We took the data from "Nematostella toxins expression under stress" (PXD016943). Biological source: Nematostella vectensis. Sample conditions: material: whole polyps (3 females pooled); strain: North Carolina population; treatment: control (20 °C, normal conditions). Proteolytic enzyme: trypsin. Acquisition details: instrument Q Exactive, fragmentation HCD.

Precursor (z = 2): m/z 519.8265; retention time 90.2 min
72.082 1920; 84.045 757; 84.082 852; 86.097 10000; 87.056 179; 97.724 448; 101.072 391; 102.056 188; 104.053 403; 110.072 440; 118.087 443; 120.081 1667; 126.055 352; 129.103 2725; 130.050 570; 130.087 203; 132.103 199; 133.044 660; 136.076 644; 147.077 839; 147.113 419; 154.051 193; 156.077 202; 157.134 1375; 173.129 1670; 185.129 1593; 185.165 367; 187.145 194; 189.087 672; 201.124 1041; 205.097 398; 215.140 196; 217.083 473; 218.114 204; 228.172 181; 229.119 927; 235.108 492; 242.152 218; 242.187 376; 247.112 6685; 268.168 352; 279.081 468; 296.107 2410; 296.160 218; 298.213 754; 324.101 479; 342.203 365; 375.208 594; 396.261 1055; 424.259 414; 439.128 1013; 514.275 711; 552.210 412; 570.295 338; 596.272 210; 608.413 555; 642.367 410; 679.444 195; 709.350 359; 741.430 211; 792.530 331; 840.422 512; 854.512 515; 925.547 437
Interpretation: IAIVKPGIPM
Probability correct: 99%
Molecular formula: C49H87N11O11S | Monoisotopic mass: 1037.6307 Da | Precursor error: +7.4 ppm | Protein: Hypoxia up-regulated protein 1 (NEMVEDRAFT_v1g172038, A7SM46) | Species: Nematostella vectensis | Observed mass: 1037.638 Da
Ion assignments: imm(V) 72.082, imm(K-NH3) 84.082, imm(L/I) 86.097, imm(M) 104.053, a2 157.134, b2 185.129, int(VK) 228.172, y2 247.112, b3 298.213, int(KPGI) 396.261, y5 514.275, y6 642.367, b7 679.444, y7 741.430, b8 792.530, y8 854.512, y9 925.547